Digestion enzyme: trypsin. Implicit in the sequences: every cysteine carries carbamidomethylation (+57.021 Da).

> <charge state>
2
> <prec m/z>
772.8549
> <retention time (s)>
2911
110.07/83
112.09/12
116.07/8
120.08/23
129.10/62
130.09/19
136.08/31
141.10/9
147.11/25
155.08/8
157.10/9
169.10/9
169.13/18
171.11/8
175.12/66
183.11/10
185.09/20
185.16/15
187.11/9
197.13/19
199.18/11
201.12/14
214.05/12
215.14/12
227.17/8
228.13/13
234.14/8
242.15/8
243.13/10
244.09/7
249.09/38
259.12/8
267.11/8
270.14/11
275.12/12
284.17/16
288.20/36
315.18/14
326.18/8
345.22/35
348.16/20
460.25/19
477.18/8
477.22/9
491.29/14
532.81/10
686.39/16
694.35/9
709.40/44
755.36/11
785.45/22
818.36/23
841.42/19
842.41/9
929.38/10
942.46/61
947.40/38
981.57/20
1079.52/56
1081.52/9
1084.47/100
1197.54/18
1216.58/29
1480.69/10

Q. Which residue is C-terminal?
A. Arginine, symbol R.

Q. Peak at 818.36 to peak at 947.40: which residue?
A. They sit 129.04 apart, and that matches glutamate (E) (residue mass 129.04).

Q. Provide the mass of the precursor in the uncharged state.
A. 1543.695 Da = 2 × (m/z − 1.00728).

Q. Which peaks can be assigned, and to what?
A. 175.12 is y1, 345.22 is y3, 460.25 is y4, 818.36 is y7, 947.40 is y8, 1084.47 is y9, 1197.54 is y10, 249.09 is b2, 348.16 is b3, 185.09 is b2-CH4SO, 112.09 is imm(R-NH3)

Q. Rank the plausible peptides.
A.
1. TM(+15.99)VIHENEDDLGR, almost certain, 99%

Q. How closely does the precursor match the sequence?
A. Expected m/z 772.8541; deviation +1.0 ppm.

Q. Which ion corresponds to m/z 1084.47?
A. It is y9 at m/z 1084.47: the last 9 residues (HENEDDLGR), charge 1+.

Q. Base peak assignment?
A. The ion y9 gives the peak at m/z 1084.47; it corresponds to the last 9 residues (HENEDDLGR), charge 1+.